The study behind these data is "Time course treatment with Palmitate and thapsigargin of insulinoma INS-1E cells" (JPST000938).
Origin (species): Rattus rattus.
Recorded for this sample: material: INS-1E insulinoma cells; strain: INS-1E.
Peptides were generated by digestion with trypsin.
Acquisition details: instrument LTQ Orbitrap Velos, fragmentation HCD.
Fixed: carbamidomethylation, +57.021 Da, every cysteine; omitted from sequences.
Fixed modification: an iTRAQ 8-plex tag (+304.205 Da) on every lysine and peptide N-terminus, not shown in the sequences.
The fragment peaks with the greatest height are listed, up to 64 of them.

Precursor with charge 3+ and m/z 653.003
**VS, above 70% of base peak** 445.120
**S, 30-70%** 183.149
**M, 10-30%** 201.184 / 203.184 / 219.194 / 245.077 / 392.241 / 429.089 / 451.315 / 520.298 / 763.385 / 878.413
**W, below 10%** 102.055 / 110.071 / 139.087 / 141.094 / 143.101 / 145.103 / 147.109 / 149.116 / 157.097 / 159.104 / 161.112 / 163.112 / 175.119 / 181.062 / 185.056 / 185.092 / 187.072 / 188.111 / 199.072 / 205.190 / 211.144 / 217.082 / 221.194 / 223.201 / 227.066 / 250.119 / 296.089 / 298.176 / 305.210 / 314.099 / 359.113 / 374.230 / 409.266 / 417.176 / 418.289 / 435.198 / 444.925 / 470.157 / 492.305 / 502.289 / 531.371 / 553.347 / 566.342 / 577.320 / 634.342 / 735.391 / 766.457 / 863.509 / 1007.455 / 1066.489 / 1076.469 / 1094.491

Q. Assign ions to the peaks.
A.
451.32 y1+
566.34 y2+
766.46 y4+
863.51 y5+
392.24 b1+
520.30 b2+
577.32 b3+
634.34 b4+
763.39 b5+
878.41 b6+
1007.46 b7+
1094.49 b8+
502.29 b2-H2O+
1076.47 b8-H2O+
492.31 a2+
735.39 a5+
1066.49 a8+
298.18 int SPL
359.11 int GGED
102.06 imm. E
305.21 tag ion

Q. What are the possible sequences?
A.
1. SQGGEDESPLSDK, probability 99%

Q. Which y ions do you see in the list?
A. y1, y2, y4 and y5.

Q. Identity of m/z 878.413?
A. The peak at m/z 878.413 comes from b6+, that is, the first 6 residues (SQGGED), charge 1+.